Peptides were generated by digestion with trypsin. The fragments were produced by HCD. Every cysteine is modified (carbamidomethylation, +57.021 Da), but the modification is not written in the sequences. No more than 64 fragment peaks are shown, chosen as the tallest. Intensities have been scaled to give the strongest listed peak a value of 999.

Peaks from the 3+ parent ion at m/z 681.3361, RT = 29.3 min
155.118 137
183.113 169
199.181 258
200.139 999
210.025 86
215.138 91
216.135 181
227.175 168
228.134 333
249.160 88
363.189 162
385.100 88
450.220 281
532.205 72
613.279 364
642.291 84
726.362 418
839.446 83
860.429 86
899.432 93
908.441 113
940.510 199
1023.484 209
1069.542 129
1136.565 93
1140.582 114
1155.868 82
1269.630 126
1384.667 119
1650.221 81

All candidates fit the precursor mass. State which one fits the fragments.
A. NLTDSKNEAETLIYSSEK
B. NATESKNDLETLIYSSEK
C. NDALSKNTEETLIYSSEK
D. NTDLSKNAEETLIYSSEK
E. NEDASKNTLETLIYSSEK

(A)

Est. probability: 0.99
Identified fragments:
m/z 199.181: int(LI-CO)
m/z 200.139: a2
m/z 215.138: int(LT)
m/z 216.135: int(SK)
m/z 227.175: int(LI)
m/z 228.134: b2
m/z 363.189: y3
m/z 450.220: y4
m/z 613.279: y5
m/z 726.362: y6
m/z 839.446: y7
m/z 899.432: y16-NH3^2
m/z 940.510: y8
m/z 1069.542: y9
m/z 1140.582: y10
m/z 1269.630: y11